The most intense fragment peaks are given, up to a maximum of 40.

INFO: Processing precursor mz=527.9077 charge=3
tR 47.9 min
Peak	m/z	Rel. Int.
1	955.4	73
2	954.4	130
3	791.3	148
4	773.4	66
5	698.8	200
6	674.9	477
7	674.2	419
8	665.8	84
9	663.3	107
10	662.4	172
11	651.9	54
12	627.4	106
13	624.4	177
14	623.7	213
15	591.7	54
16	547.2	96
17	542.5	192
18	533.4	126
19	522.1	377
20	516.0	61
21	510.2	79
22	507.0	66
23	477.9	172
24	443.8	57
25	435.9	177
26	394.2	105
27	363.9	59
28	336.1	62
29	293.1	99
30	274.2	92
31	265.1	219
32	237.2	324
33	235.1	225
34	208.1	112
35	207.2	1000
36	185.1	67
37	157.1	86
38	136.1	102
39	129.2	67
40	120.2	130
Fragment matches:
547.2: y4
274.2: y4++
662.4: y5
954.4: y7
477.9: y7++
542.5: y8++
623.7: y9++
674.2: y10++
235.1: b2
336.1: b3
129.2: y1-H2O
533.4: y8-H2O++
207.2: a2
791.3: y6 or b6
522.1: precursor-H2O+++
120.2: imm(F)
136.1: imm(Y)
955.4: y7 13C
Assignment: SFTYEYEDSK(+57.02)QK
Conf.: medium
Precursor neutral mass: 1580.701 Da

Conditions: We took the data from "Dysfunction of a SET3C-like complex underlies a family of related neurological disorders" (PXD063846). Taxonomy: Mus musculus. Experimental condition: material: cells; treatment: bait: wild-type EGFP-ANKRD11. The sample was digested using trypsin. Note that fragmentation was by HCD. Fragment masses are of low resolution, good to about 0.5 m/z.